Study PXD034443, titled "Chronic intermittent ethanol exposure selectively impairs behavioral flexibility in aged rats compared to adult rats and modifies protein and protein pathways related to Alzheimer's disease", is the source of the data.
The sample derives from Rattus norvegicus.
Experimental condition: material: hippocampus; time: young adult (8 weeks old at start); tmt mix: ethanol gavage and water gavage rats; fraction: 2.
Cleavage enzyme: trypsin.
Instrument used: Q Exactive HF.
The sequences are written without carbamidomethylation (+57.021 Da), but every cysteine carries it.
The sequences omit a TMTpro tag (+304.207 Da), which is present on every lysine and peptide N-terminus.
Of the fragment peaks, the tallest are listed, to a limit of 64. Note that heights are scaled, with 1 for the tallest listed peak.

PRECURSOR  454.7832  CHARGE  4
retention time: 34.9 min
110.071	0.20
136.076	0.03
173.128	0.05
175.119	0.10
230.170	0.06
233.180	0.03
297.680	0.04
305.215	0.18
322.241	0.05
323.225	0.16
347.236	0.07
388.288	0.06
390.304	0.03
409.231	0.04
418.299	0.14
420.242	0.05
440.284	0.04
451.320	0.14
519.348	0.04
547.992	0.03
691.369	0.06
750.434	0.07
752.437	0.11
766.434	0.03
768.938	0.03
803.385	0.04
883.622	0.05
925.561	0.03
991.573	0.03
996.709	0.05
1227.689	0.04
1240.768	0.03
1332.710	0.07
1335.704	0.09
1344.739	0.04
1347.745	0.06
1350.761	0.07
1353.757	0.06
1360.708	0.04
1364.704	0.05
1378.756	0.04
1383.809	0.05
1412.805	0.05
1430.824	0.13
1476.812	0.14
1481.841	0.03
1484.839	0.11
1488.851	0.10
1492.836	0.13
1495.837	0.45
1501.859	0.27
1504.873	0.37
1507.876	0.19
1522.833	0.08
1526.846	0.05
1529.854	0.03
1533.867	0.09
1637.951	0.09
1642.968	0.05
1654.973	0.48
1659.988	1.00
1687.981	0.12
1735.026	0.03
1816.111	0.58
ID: DRDELKK 0.90
Modifications: only the fixed ones
Formula: C61[13C]21H141N15[15N]6O23
Theoretical neutral mass: 1815.1036 Da
Bonds covered: 6 of 6
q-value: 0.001
Residues whose order the peaks leave open: none
Ion assignments:
451.320,y1 +K
883.622,y2 +K
996.709,y3 +L
1240.768,y5 +DE
420.242,b1 +D
691.369,b3 +RD
803.385,b4-17
1816.111,p
305.215,intact tag